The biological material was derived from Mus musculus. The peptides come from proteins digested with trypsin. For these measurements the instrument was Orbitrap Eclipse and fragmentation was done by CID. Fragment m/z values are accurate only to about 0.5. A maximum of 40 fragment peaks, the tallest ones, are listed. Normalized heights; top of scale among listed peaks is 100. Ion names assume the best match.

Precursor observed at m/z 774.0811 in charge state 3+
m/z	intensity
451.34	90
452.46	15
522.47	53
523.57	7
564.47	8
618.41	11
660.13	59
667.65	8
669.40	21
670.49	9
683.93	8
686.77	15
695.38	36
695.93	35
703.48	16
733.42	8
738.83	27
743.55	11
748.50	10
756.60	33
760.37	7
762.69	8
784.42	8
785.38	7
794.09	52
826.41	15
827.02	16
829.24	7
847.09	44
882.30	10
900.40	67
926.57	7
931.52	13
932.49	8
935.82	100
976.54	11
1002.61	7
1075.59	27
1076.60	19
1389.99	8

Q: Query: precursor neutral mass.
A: Neutral mass: 2319.221 Da; formula: (m/z − 1.00728) × 3.

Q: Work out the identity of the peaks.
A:
| m/z | ion |
|---|---|
| 451.34 | y1+ +K(+304.21) |
| 522.47 | y2+ +A |
| 669.40 | y3+ +F |
| 784.42 | y4+ +D |
| 931.52 | y5+ +F |
| 1002.61 | y6+ +A |
| 748.50 | b5+ |
| 976.54 | b7+ +DL |
| 1075.59 | b8+ +V |
| 660.13 | b10++ +NE |
| 695.38 | b11++ +A |
| 826.41 | b13++ +FD |
| 900.40 | b14++ +F |
| 935.82 | b15++ +A |
| 926.57 | b15-H2O++ |
| 452.46 | y1+ isotope |
| 523.57 | y2+ isotope |
| 670.49 | y3+ isotope |
| 932.49 | y5+ isotope |
| 1076.60 | b8+ isotope |

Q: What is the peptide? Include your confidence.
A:
  (+304.21)-ALGSDDLVNEAFDFAK(+304.21) - secure, 99%

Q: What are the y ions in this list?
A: y1, y2, y3, y4, y5 and y6.

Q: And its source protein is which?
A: Nuclear receptor ROR-beta (Rorb, Q8R1B8), residues 343 to 358.

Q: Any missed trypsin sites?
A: No missed cleavages.

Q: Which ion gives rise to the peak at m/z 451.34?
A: For m/z 451.34, the assignment is y1+: the last residue (K), charge 1+.